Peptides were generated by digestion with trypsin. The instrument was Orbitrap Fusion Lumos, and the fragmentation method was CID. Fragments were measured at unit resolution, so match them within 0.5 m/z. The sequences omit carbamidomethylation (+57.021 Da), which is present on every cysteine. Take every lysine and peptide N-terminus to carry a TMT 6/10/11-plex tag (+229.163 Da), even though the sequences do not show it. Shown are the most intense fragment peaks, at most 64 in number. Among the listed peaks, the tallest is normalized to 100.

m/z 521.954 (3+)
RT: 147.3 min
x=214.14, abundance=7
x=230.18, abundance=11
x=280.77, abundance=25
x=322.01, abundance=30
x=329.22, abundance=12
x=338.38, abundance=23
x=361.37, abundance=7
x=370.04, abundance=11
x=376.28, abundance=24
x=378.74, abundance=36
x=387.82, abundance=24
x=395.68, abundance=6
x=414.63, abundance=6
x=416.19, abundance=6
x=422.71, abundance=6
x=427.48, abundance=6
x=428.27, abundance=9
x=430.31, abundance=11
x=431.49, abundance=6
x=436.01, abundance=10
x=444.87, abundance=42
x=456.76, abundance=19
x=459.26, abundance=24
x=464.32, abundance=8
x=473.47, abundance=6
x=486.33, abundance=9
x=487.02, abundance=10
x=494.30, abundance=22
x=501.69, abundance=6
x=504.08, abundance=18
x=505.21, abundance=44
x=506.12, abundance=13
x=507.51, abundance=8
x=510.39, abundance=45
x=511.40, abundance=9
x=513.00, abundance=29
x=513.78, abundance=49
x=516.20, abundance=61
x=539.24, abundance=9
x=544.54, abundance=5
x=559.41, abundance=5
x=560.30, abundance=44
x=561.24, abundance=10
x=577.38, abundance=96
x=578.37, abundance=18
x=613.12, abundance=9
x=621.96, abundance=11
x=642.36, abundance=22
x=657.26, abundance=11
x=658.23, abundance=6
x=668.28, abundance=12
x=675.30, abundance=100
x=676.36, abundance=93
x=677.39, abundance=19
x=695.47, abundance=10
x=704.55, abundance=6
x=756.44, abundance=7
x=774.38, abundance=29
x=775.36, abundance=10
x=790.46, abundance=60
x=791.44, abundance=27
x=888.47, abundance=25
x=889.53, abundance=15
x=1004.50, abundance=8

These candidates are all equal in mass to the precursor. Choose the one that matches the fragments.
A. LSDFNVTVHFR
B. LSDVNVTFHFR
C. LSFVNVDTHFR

Best fit: C
Tally of matched b and y ions: 7 for A, 7 for B and 19 for C.

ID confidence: high, 99%
Annotated peaks: y(3)^2 (230.18); y(4)^2 (280.77); y(2) (322.01); y(5)^2 (338.38); y(6)^2 (387.82); b(5)^2 (395.68); b(2) (430.31); y(7)^2 (444.87); y(3) (459.26); precursor-H2O^3 (516.20); b(8)-H2O^2 (544.54); y(4) (560.30); y(4) iso1 (561.24); b(3) (577.38); b(3) iso1 (578.37); b(9)^2 (621.96); y(5) (675.30); b(10)^2 (695.47); y(6)-H2O (756.44); y(6) (774.38); y(6) iso1 (775.36); b(5) (790.46); b(5) iso1 (791.44); y(7) (888.47); b(7) (1004.50)